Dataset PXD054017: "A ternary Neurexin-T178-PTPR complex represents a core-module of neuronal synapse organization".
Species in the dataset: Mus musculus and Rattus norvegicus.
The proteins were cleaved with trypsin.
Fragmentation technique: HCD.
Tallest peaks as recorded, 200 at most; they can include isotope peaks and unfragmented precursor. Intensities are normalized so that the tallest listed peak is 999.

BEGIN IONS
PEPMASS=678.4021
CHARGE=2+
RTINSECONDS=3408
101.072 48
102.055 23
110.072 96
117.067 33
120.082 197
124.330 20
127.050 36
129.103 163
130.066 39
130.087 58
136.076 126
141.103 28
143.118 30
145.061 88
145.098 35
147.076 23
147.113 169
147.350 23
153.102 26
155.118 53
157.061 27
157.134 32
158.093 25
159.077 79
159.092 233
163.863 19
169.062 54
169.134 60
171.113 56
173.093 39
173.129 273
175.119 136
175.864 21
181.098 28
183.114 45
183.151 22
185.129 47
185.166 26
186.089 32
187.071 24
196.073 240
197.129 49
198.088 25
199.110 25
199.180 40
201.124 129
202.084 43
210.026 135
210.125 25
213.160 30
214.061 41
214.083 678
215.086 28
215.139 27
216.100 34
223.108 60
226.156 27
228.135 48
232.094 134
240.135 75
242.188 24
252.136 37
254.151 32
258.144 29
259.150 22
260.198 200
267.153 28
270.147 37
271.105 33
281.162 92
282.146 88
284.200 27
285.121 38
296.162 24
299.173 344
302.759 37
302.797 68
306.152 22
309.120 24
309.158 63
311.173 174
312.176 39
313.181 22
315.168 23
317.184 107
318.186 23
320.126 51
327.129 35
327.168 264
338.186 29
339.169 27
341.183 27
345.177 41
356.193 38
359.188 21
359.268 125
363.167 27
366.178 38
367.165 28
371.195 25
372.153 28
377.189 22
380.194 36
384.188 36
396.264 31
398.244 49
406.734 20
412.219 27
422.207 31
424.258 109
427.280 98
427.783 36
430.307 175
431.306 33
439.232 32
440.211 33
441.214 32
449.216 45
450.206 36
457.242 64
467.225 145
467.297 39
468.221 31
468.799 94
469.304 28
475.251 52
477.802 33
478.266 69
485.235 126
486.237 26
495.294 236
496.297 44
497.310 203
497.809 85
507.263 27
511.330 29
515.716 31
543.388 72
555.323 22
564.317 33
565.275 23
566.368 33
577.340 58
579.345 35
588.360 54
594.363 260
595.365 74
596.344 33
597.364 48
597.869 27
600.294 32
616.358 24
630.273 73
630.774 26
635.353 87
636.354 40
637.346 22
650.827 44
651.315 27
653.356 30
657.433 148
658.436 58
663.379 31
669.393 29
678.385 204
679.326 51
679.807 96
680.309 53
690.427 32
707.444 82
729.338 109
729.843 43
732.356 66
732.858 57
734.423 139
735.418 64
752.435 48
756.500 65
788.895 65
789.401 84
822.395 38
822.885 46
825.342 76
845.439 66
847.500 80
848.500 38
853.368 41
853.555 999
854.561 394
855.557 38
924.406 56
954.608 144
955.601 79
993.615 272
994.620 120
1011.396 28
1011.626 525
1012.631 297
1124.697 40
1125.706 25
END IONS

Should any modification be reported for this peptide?
Modifications to report: none.

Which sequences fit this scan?
GSSLGTPVNLAVLK
Reliability: 0.99

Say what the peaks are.
117.067 = a2, 127.050 = b2-H2O, 129.103 = y1-H2O, 130.087 = y1-NH3, 143.118 = internal LG-CO, 145.061 = b2, 147.113 = y1, 157.134 = internal LA-CO, 159.077 = internal GT, 169.134 = internal PV-CO, 171.113 = internal LG, 173.129 = internal SL-CO, 181.098 = internal TP-H2O, 183.114 = internal SL-H2O, 185.129 = internal LA, 185.166 = internal VL-CO, 197.129 = internal PV, 199.110 = internal TP, 201.124 = internal SL, 213.160 = internal VL, 214.083 = b3-H2O, 215.086 = b3-H2O isotope, 228.135 = internal NL, 232.094 = b3, 240.135 = internal SLG-H2O, 242.188 = y2-H2O, 258.144 = internal SLG, 260.198 = y2, 284.200 = internal LAV, 299.173 = internal NLA, 311.173 = internal PVN, 312.176 = internal PVN isotope, 317.184 = a4, 318.186 = a4 isotope, 327.168 = b4-H2O, 345.177 = b4, 359.268 = y3, 384.188 = b5-H2O, 398.244 = internal VNLA, 412.219 = internal TPVN, 424.258 = internal PVNL, 427.280 = y8 2+, 427.783 = y8 2+ isotope, 430.307 = y4, 468.799 = y9-H2O 2+, 469.304 = y9-H2O 2+ isotope, 477.802 = y9 2+, 485.235 = b6-H2O, 486.237 = b6-H2O isotope, 495.294 = internal PVNLA, 496.297 = internal PVNLA isotope, 497.310 = y10-H2O 2+, 497.809 = y10-H2O 2+ isotope, 543.388 = y5, 594.363 = internal PVNLAV, 595.365 = internal PVNLAV isotope, 597.364 = y12-H2O 2+, 597.869 = y12-H2O 2+ isotope, 600.294 = b7, 657.433 = y6, 658.436 = y6 isotope, 669.393 = prec-H2O 2+, 756.500 = y7, 853.555 = y8, 854.561 = y8 isotope, 855.557 = y8 2nd isotope, 954.608 = y9, 993.615 = y10-H2O, 994.620 = y10-H2O isotope, 1011.626 = y10, 1012.631 = y10 isotope, 1124.697 = y11, 1125.706 = y11 isotope

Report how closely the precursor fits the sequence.
By calculation the m/z is 678.3983, which means an error of +5.6 ppm.

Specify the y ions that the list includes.
y1, y2, y3, y4, y5, y6, y7, y8, y9, y10 and y11.